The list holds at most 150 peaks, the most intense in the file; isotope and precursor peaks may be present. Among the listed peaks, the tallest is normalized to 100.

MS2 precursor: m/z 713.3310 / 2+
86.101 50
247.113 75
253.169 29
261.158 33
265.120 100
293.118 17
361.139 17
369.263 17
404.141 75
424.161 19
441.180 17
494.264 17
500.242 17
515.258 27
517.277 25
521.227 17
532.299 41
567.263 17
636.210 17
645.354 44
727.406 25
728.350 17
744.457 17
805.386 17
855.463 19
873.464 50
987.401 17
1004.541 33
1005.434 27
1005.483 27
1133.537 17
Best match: EYEMEVIRDNK (99%)
Modifications: none
Intensity explained: 61%
Backbone bonds with an ion: 7 of 10
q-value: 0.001
Precursor neutral mass: 1424.647 Da
Fragment matches:
m/z 261.158: y2
m/z 265.120: a2
m/z 293.118: b2
m/z 369.263: internal VIR
m/z 404.141: b3-H2O
m/z 424.161: internal YEM
m/z 494.264: y8-NH3++
m/z 515.258: y4-NH3
m/z 532.299: y4
m/z 567.263: y9++
m/z 645.354: y5
m/z 727.406: y6-NH3
m/z 744.457: y6
m/z 855.463: y7-H2O
m/z 873.464: y7
m/z 1004.541: y8
m/z 1133.537: y9

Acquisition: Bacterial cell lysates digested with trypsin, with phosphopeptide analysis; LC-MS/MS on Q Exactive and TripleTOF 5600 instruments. Recorded for this sample: organism: Helicobacter pylori. Protein digestion was performed with trypsin.